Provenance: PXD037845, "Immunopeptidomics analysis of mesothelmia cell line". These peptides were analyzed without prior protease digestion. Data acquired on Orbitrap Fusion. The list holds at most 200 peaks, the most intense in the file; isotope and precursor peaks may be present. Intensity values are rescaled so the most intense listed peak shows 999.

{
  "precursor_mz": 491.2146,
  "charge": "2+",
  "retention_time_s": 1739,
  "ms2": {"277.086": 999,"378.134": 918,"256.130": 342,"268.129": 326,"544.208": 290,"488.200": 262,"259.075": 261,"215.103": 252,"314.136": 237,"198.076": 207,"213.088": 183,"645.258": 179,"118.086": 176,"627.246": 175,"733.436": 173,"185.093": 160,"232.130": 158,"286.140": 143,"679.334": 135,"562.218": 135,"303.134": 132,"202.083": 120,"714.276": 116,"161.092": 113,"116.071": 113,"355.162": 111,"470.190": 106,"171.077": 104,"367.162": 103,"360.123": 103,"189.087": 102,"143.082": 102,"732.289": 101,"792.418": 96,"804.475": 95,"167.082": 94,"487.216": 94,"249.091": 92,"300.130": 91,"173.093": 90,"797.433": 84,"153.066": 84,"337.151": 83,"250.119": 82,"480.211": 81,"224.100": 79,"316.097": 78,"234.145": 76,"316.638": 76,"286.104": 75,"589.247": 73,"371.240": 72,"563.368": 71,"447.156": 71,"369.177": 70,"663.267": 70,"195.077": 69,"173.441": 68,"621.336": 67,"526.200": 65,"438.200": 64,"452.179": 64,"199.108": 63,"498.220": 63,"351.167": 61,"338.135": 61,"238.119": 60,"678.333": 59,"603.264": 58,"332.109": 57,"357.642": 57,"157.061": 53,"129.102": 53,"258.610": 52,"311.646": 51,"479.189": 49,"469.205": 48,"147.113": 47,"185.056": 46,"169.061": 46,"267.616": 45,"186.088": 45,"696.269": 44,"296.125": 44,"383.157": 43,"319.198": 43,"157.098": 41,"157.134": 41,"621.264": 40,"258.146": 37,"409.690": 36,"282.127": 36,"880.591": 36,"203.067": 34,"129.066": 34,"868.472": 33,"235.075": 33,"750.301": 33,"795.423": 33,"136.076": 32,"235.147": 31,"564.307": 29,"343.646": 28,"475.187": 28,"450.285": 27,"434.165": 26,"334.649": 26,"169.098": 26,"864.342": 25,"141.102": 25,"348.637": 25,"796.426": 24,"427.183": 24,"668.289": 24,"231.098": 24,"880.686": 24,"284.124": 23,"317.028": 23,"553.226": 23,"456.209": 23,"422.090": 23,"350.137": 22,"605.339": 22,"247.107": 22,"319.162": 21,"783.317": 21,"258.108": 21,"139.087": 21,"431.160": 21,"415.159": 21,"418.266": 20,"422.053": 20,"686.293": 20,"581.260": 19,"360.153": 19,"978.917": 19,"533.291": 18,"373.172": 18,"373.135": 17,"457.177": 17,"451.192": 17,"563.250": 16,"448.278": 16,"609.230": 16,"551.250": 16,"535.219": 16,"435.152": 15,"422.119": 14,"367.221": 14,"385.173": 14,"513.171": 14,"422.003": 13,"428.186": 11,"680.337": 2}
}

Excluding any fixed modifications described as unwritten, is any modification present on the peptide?
Yes, it bears oxidation on M1.

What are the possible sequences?
M[+15.9949]ETPSTSNV (confidence 99%)

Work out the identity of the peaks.
y1 118.09, b2-CH4SO 213.09, y2-NH3 215.10, y2 232.13, a2 249.09, b2-H2O 259.08, internal-TPS-H2O 268.13, b2 277.09, internal-TPS 286.14, b3-CH4SO 314.14, y3 319.16, a3 350.14, b3-H2O 360.12, internal-PSTS 373.17, b3 378.13, b4-H2O 457.18, b4 475.19, internal-PSTSN 487.22, b5-CH4SO 498.22, b5-H2O 544.21, b5 562.22, b6-H2O 645.26, b6 663.27, b7-H2O 732.29, b7 750.30, b8 864.34

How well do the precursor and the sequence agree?
The calculated m/z is 491.2133, so the error is +2.6 ppm.

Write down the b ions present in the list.
b2, b3, b4, b5, b6, b7 and b8.

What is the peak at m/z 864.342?
m/z: 864.342 | Ion: b8 | Description: the first 8 residues (METPSTSN), charge 1+